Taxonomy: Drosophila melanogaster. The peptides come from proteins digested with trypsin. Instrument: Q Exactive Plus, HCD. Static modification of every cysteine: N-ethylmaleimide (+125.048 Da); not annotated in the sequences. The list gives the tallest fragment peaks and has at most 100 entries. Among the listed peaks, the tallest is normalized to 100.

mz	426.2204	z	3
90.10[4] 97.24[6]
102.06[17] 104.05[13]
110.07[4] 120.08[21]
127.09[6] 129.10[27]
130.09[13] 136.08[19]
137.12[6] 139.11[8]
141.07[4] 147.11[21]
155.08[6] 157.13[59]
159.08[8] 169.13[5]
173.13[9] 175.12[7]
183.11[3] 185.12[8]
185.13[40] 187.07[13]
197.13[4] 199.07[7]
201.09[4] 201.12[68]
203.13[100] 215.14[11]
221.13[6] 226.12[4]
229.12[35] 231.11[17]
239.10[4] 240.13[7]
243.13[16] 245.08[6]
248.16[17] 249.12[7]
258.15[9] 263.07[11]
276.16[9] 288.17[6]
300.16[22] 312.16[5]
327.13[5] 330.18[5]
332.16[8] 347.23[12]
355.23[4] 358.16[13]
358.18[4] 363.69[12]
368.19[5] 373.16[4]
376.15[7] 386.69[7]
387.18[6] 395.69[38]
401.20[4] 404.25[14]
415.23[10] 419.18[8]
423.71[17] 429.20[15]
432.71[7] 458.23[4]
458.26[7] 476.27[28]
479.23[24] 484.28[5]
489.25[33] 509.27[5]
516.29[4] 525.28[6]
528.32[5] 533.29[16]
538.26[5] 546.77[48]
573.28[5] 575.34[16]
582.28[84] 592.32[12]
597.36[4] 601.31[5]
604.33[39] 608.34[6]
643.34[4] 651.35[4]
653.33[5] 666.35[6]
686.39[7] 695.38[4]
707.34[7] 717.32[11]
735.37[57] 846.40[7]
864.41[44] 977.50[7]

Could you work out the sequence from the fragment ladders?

The precursor m/z of 426.2204 at charge 3+ translates to a neutral mass of 1275.639 Da.

The y ladder begins at 19.018 (water plus a proton) and is read from the C-terminus:
y1 147.11: +128.09 = K
y2 276.16: +129.05 = E
y3 404.25: +128.09 = K
y4 533.29: +129.04 = E
y5 604.33: +71.04 = A
y6 735.37: +131.04 = M
y7 864.41: +129.04 = E
y8 977.50: +113.09 = L/I
Mass difference, last y ion to MH+: 299.15 = a gap, perhaps L/I + W

The b series goes from the N-terminus, and its starting value is a proton (1.007):
b2 185.13: +184.12 = a gap, perhaps A + L/I
b3 300.16: +115.03 = D

What the steps support is [gap 184.12]DLEMAEKEK; they leave the rest open. Each L may be isoleucine.

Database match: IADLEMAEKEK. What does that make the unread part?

184.12 Da is IA, whose residues add up to 184.121.
Peptide mass: 1275.638 Da (calculated).

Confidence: very high, 99%
Ion assignments: 582.28 [y10^2], 201.12 [internal DL-28], 157.13 [a2], 735.37 [y6], 546.77 [y9^2], 864.41 [y7], 185.13 [b2], 604.33 [y5], 229.12 [internal DL], 489.25 [y8^2], 129.10 [y1-18], 300.16 [b3], 147.11 [y1], 423.71 [y7-18^2], 102.06 [imm. E], 243.13 [internal LE], 533.29 [y4], 429.20 [internal ADLE], 404.25 [y3], 187.07 [internal AD], 130.09 [y1-17], 104.05 [imm. M], 358.16 [internal DLE], 215.14 [internal LE-28], 276.16 [y2], 258.15 [y2-18], 159.08 [internal AD-28], 977.50 [y8], 432.71 [y7^2], 846.40 [y7-18], 368.19 [y6^2], 573.28 [y10-18^2], 201.09 [internal AE], 458.23 [internal AEKE]